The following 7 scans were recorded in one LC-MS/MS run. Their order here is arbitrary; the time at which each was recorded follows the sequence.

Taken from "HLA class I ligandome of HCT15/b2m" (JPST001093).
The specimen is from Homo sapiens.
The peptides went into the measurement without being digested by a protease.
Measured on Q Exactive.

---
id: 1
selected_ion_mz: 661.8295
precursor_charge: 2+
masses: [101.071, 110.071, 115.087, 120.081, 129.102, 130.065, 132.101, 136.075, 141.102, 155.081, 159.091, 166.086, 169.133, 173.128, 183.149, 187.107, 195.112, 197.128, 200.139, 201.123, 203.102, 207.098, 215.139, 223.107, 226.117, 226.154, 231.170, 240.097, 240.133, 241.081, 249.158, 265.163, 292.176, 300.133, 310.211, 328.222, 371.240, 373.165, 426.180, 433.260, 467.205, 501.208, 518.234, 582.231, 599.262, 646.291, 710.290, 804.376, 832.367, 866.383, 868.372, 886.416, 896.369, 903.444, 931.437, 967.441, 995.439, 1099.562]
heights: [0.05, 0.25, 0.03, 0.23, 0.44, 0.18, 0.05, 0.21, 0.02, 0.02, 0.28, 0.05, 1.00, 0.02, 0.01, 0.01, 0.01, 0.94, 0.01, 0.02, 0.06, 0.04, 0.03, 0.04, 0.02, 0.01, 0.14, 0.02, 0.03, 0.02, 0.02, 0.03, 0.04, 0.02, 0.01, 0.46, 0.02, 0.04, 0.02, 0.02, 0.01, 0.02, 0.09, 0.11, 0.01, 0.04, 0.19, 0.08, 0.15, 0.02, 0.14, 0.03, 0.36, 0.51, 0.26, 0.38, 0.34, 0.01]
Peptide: RYM(ox)DQWVPVI - confident, 99%
Peak labels: 101.071 -> Imm-Q | 132.101 -> y1 | 136.075 -> Imm-Y | 159.091 -> Imm-W | 231.170 -> y2 | 292.176 -> a2 | 310.211 -> y3-H2O | 328.222 -> y3 | 467.205 -> b3 | 518.234 -> b4-CH4SO | 582.231 -> b4 | 646.291 -> b5-CH4SO | 710.290 -> b5 | 832.367 -> b6-CH4SO | 868.372 -> a6 | 896.369 -> b6 | 931.437 -> b7-CH4SO | 967.441 -> a7 | 995.439 -> b7
RT (min): 58.9

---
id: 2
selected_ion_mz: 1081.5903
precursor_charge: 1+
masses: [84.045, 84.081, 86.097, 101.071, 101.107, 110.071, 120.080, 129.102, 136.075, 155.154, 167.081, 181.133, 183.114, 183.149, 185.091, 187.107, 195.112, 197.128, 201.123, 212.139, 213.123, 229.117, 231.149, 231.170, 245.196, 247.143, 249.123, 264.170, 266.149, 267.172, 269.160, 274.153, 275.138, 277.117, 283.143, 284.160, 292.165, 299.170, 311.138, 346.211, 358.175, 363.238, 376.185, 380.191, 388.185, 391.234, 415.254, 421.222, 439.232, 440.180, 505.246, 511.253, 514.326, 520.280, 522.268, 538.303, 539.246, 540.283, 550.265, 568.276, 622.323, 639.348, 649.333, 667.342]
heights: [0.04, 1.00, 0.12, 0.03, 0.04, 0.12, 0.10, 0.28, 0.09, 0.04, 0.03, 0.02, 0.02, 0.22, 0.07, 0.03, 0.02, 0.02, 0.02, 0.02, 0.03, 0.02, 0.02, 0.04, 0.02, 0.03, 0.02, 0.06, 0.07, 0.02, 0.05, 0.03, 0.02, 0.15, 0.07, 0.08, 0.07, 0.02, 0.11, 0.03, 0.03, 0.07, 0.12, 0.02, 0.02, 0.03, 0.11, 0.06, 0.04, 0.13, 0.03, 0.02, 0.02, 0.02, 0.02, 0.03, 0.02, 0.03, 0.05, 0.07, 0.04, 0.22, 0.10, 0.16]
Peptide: KYFEVPSVL - confident, 99%
Peak labels: 84.045 -> Imm-E-H2O | 84.081 -> Imm-K-NH3 | 86.097 -> Imm-L/I | 101.107 -> a1 | 120.080 -> Imm-F | 136.075 -> Imm-Y | 231.170 -> y2 | 264.170 -> a2 | 266.149 -> internal VPS-H2O | 284.160 -> internal VPS | 292.165 -> b2 | 358.175 -> internal FEV-H2O | 376.185 -> internal FEV | 415.254 -> y4 | 439.232 -> b3 | 440.180 -> internal YFE | 514.326 -> y5 | 539.246 -> internal YFEV | 540.283 -> a4 | 550.265 -> b4-H2O | 568.276 -> b4 | 639.348 -> a5 | 649.333 -> b5-H2O | 667.342 -> b5
RT (min): 58.6

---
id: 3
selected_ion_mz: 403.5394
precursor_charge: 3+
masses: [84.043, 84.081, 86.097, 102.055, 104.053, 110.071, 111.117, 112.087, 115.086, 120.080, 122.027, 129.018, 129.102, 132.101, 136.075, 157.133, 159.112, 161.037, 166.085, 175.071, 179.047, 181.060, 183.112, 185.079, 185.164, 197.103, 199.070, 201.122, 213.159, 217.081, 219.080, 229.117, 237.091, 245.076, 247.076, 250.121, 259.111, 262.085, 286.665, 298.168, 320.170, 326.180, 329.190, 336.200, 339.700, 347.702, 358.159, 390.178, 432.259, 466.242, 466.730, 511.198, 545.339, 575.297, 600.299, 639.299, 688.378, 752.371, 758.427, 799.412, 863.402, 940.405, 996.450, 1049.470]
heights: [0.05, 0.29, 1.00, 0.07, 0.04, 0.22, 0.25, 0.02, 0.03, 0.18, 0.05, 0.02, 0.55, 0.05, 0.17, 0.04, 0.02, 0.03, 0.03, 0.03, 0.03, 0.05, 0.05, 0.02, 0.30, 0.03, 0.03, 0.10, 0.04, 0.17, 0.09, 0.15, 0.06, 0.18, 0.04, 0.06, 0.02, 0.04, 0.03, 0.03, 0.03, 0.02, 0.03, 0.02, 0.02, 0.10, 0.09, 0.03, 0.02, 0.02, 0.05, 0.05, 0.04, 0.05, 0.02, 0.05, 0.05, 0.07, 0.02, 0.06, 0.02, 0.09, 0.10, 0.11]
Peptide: VLDELKNM(ox)KC - confident, 99%
Peak labels: 84.043 -> Imm-E-H2O | 84.081 -> Imm-K-NH3 | 86.097 -> Imm-L/I | 102.055 -> Imm-E | 104.053 -> Imm-M | 122.027 -> y1 | 185.164 -> a2 | 213.159 -> b2 | 250.121 -> y2 | 358.159 -> internal LDE | 390.178 -> internal KNM(ox) | 511.198 -> y4 | 575.297 -> y5-CH4SO | 639.299 -> y5 | 688.378 -> y6-CH4SO | 752.371 -> y6 | 863.402 -> y7-H2O | 996.450 -> y8
RT (min): 29.0

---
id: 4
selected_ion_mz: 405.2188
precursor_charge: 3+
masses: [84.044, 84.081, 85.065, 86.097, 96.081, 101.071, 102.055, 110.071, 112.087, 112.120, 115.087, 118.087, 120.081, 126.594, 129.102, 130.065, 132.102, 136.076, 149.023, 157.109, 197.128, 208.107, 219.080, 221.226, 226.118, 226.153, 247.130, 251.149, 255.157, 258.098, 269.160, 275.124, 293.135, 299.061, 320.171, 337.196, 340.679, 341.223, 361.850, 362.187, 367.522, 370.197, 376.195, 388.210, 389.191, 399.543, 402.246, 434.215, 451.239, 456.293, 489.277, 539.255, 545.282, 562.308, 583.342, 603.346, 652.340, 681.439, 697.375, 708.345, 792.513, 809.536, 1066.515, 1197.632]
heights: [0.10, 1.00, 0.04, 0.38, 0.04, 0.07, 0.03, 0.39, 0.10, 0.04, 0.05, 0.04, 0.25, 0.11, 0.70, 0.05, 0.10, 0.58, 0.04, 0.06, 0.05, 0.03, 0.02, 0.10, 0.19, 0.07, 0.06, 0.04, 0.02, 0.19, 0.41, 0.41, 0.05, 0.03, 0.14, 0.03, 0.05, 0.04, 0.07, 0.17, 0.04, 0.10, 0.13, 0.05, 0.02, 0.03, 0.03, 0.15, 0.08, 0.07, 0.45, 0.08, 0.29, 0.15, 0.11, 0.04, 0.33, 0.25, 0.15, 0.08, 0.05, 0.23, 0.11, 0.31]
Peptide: RYNKYSRNL - confident, 99%
Peak labels: 84.081 -> Imm-K-NH3 | 86.097 -> Imm-L/I | 112.087 -> Imm-R-NH3 | 132.102 -> y1 | 136.076 -> Imm-Y | 320.171 -> b2 | 399.543 -> precursor-NH3+++ | 402.246 -> y3 | 434.215 -> b3 | 489.277 -> y4 | 545.282 -> b4-NH3 | 562.308 -> b4 | 652.340 -> y5 | 708.345 -> b5-NH3
RT (min): 18.0

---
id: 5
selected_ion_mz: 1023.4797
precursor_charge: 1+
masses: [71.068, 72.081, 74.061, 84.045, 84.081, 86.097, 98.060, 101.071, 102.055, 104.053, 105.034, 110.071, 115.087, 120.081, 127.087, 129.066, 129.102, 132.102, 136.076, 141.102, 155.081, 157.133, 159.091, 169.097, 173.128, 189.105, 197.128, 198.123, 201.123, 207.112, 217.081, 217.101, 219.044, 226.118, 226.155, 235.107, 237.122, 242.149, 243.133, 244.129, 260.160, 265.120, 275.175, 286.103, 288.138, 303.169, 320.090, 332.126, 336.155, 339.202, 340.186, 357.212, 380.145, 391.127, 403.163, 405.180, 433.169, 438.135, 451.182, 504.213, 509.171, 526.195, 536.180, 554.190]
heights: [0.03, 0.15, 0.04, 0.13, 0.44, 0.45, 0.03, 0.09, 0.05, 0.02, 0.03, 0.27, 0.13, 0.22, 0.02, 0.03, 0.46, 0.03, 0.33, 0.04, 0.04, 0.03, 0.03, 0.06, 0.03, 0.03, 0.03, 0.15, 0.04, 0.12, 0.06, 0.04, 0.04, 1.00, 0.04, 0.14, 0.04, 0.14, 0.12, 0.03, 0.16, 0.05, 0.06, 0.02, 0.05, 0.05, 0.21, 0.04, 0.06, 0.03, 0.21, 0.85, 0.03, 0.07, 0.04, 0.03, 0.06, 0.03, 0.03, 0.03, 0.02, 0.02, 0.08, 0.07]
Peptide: AYTDCIPQL - confident, 99%
Peak labels: 74.061 -> Imm-T | 84.045 -> Imm-Q-NH3 | 86.097 -> Imm-L/I | 101.071 -> Imm-Q | 132.102 -> y1 | 136.076 -> Imm-Y | 207.112 -> a2 | 235.107 -> b2 | 242.149 -> y2-H2O | 260.160 -> y2 | 320.090 -> internal TDC | 332.126 -> internal DCI | 336.155 -> b3 | 339.202 -> y3-H2O | 357.212 -> y3 | 380.145 -> internal YTD | 433.169 -> b4-H2O | 451.182 -> b4 | 526.195 -> a5 | 536.180 -> b5-H2O | 554.190 -> b5
RT (min): 61.5

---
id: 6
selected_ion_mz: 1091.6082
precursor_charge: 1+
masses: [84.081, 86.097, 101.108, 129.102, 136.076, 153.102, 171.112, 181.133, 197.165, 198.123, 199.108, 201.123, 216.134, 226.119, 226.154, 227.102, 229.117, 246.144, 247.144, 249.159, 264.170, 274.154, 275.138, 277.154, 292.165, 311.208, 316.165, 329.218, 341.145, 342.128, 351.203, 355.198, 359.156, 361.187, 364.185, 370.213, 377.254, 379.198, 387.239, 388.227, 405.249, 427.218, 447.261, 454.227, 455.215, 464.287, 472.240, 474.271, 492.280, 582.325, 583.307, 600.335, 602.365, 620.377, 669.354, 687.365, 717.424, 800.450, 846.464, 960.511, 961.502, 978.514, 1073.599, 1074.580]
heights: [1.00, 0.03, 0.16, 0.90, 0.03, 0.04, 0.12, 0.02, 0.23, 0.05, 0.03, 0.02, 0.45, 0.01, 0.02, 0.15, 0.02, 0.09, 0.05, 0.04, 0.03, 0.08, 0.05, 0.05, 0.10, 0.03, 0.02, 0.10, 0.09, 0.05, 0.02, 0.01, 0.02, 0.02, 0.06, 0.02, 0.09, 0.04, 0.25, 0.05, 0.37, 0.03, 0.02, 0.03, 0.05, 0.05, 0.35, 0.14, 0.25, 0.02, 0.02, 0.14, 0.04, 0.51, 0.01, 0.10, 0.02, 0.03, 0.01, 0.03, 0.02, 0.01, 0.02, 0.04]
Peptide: KYISKPENL - confident, 99%
Peak labels: 84.081 -> Imm-K-NH3 | 86.097 -> Imm-L/I | 101.108 -> a1 | 136.076 -> Imm-Y | 246.144 -> y2 | 264.170 -> a2 | 292.165 -> b2 | 311.208 -> internal ISK-H2O | 329.218 -> internal ISK | 341.145 -> internal PEN | 355.198 -> internal KPE | 364.185 -> internal YIS | 377.254 -> a3 | 405.249 -> b3 | 454.227 -> y4-H2O | 455.215 -> y4-NH3 | 464.287 -> a4 | 472.240 -> y4 | 474.271 -> b4-H2O | 492.280 -> b4 | 582.325 -> y5-H2O | 583.307 -> y5-NH3 | 600.335 -> y5 | 602.365 -> b5-H2O | 620.377 -> b5 | 669.354 -> y6-H2O | 687.365 -> y6 | 717.424 -> b6 | 800.450 -> y7 | 846.464 -> b7 | 960.511 -> b8 | 1073.599 -> precursor-H2O | 1074.580 -> precursor-NH3
RT (min): 25.1

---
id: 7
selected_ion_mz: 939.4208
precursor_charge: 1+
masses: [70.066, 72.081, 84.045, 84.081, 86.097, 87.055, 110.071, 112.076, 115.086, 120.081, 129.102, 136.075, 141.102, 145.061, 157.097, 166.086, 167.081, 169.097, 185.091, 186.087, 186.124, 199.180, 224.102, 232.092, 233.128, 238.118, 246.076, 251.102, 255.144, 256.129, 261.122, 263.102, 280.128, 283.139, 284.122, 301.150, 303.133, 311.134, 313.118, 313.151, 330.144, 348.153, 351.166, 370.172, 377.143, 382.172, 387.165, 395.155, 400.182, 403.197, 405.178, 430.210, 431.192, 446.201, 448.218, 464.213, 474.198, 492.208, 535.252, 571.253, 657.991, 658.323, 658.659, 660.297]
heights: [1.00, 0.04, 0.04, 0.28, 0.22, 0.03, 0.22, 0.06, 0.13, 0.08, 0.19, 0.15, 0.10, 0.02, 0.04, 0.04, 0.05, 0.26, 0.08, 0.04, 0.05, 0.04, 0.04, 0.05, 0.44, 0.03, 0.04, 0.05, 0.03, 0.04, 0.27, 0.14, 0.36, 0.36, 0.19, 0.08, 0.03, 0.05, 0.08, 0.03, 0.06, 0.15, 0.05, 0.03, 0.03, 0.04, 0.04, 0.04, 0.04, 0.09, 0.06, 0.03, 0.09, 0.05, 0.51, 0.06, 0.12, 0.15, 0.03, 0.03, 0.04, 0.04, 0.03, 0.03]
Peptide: PYSGSPANF - confident, 99%
Peak labels: 70.066 -> Imm-P | 87.055 -> Imm-N | 120.081 -> Imm-F | 136.075 -> Imm-Y | 141.102 -> internal PA-CO | 145.061 -> internal SG | 157.097 -> internal SP-CO | 166.086 -> y1 | 167.081 -> internal SP-H2O | 169.097 -> internal PA | 185.091 -> internal SP | 186.087 -> internal AN | 232.092 -> internal SGS | 233.128 -> a2 | 238.118 -> internal SPA-H2O | 251.102 -> internal YS | 256.129 -> internal SPA | 261.122 -> b2 | 280.128 -> y2 | 283.139 -> internal PAN | 313.151 -> internal GSPA | 348.153 -> b3 | 351.166 -> y3 | 370.172 -> internal SPAN | 387.165 -> b4-H2O | 395.155 -> internal YSGS | 405.178 -> b4 | 430.210 -> y4-H2O | 431.192 -> y4-NH3 | 448.218 -> y4 | 464.213 -> a5 | 474.198 -> b5-H2O | 492.208 -> b5 | 535.252 -> y5 | 571.253 -> b6-H2O | 660.297 -> b7
RT (min): 37.8